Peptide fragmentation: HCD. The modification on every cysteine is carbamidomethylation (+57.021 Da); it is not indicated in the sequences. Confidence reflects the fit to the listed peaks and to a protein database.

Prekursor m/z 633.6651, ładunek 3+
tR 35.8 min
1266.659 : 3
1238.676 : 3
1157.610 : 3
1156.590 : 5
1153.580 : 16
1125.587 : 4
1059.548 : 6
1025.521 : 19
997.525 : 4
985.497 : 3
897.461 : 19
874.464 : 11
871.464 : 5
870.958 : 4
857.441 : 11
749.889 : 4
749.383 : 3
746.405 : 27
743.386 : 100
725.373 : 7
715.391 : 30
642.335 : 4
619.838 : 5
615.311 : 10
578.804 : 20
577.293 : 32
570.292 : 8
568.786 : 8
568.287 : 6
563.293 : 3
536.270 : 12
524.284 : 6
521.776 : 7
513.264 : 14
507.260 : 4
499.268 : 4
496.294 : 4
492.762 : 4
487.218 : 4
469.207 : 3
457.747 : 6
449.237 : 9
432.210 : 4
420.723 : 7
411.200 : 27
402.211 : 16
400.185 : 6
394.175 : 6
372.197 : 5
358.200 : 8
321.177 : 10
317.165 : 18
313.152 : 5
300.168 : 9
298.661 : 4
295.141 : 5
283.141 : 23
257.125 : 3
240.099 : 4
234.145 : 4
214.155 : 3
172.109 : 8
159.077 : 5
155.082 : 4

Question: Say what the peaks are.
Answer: y2 +SK (234.145) | y3 +S (321.177) | y4 +Q (449.237) | y5 +S (536.270) | y6^2+ +P (317.165) | y7 +I (746.405) | y8 +Q (874.464) | y10 +GQ (1059.548) | y11 +P (1156.590) | y11^2+ (578.804) | y16^2+ (870.958) | b2 +TG (159.077) | b4 +SR (402.211) | b5 +P (499.268) | b6^2+ +P (298.661) | b7 +F (743.386) | b7^2+ (372.197) | b8^2+ +P (420.723) | b9 +G (897.461) | b10 +Q (1025.521) | b10^2+ (513.264) | b11 +Q (1153.580) | b11^2+ (577.293) | b12 +I (1266.659) | y4-NH3 (432.210) | y6-H2O (615.311) | y8-NH3 (857.441) | y9-NH3 (985.497) | y9-H2O^2+ (492.762) | y11-NH3^2+ (570.292) | b7-H2O (725.373) | b11-H2O^2+ (568.287) | a7 (715.391) | a10 (997.525) | a11 (1125.587) | a12 (1238.676) | int PG (155.082) | int QQ (257.125) | int PGQ (283.141) | int PSQ-H2O (295.141) | int PSQ (313.152) | int PSQS (400.185) | int PGQQ (411.200) | int PSQSS (487.218) | int PGQQI (524.284) | b11-H2O^2+ iso1 (568.786) | y16^2+ iso1 (871.464)

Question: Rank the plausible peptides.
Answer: TGSRPPFPGQQIPSQSSK
Estimated confidence: 99%
Other possibilities: -

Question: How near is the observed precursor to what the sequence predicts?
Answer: Taking 633.6622 as the calculated m/z, the error equals +4.7 ppm.

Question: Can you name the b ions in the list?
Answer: b2, b4, b5, b6, b7, b8, b9, b10, b11 and b12.

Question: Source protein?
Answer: Aryl hydrocarbon receptor nuclear translocator 2 (ARNT2, Q9HBZ2), residues 575 to 592.

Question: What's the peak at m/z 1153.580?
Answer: The signal at m/z 1153.580 corresponds to b11, namely the first 11 residues (TGSRPPFPGQQ), charge 1+.